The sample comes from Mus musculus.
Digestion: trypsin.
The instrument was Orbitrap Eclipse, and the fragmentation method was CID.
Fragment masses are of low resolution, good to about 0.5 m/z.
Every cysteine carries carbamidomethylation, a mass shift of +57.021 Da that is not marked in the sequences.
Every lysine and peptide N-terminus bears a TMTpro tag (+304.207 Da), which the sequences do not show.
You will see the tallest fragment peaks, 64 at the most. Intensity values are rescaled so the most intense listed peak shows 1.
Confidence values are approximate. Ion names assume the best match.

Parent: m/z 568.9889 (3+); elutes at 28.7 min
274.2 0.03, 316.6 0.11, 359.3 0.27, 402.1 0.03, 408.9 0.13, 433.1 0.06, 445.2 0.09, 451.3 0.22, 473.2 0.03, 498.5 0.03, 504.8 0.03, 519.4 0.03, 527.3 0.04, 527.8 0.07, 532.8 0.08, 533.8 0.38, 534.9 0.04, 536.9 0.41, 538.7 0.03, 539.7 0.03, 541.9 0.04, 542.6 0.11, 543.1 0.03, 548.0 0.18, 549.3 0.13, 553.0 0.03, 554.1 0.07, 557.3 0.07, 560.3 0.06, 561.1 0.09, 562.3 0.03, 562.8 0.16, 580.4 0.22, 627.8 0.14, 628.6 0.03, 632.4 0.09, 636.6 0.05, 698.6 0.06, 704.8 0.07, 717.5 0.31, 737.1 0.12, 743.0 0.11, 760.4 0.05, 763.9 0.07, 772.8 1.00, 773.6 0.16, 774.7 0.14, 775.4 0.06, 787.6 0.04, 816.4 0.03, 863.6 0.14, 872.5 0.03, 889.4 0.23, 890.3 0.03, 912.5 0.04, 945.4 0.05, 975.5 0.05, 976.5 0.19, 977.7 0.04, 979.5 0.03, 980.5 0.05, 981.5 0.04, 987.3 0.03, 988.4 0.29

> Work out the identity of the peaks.
451.3	y1 +K
580.4	y2 +E
717.5	y3 +H
359.3	y3(2+)
816.4	y4 +V
408.9	y4(2+)
945.4	y5 +E
473.2	y5(2+)
536.9	y6(2+) +Q
561.1	b2 +QQ
632.4	b3 +A
760.4	b4 +Q
889.4	b5 +E
445.2	b5(2+)
988.4	b6 +V
627.8	b8(2+) +HE
890.3	b5 isotope

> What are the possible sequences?
QQAQEVHEK (confidence 99%)

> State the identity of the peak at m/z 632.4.
For m/z 632.4, the assignment is b3: the first 3 residues (QQA), charge 1+.